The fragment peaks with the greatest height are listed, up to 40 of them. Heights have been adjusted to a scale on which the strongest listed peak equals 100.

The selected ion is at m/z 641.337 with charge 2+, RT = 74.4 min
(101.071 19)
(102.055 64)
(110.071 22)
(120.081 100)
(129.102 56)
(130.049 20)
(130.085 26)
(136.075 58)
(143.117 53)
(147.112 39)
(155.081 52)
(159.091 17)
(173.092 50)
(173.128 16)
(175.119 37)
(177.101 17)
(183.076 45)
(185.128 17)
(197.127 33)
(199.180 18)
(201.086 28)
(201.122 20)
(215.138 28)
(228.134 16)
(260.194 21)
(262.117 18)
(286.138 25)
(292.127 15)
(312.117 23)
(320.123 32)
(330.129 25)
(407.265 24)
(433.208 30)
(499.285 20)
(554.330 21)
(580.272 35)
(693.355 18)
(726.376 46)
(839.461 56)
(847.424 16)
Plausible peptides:
- EAEIID[+57.0215]FFLK, probability 0.90
Modifications: carbamidomethylation on D6 | Elemental formula: C61H92N12O18 | From protein: Small ribosomal subunit protein uS5 (PTTT1_LOCUS50395, A0A8J9TYP1) | Protein positions: 75-84 | Protein's organism: Phaeodactylum tricornutum | Precursor neutral mass: 1280.659 Da | Order taken from the database: E1-A2
Interpreted peaks:
102.055	a1
120.081	imm. F
129.102	y1-H2O
130.085	y1-NH3
147.112	y1
173.092	a2
183.076	b2-H2O
201.086	b2
260.194	y2
286.138	internal ID[+57.0215]
292.127	internal D[+57.0215]F-CO
312.117	b3-H2O
320.123	internal D[+57.0215]F
330.129	b3
407.265	y3
433.208	internal ID[+57.0215]F
554.330	y4
580.272	internal ID[+57.0215]FF
726.376	y5
839.461	y6

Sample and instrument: The origin of the sample is Phaeodactylum tricornutum. Conditions of this sample: material: cells. Protease used: trypsin. What were the spectra measured on? Q Exactive Plus.